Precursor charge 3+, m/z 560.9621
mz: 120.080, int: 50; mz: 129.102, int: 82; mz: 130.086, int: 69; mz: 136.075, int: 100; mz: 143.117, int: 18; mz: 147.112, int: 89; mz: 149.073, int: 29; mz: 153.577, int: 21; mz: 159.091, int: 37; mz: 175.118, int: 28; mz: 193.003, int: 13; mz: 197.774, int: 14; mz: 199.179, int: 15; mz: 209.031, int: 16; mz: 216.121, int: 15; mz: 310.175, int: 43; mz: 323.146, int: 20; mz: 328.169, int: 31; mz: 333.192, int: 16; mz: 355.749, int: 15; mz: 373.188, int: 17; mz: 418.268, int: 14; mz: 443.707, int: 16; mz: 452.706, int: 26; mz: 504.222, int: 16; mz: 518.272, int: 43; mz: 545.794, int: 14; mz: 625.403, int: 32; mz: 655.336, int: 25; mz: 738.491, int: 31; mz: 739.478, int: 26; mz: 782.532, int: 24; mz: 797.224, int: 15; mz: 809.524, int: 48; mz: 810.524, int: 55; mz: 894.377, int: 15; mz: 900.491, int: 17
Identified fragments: {"y1+ +K": 147.11, "y2+ +W": 333.19, "y4+ +GQ": 518.27, "y5+ +H": 655.34, "y5++": 328.17, "y1-H2O+": 129.10, "y1-NH3+": 130.09, "internal HGQ": 323.15, "Imm-F": 120.08, "Imm-W": 159.09}
Interpretation: MQGPRPFLVHGQWK, good
Error: -4.4 ppm | Organism: Nitrospira moscoviensis

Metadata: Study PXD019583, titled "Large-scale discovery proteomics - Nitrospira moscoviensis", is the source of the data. Taxonomy: Nitrospira moscoviensis. Sample details: run type: fraction series; strain: M-1; genome: NZ_CP011801.1; material: cells; medium: NOB mineral salts medium with nitrite; setting: membrane bioreactor, steady state; extract: soluble protein fraction, high pH reversed-phase fractionated; fraction: high pH fraction 8. The protease used was trypsin. Acquisition instrument: Q Exactive.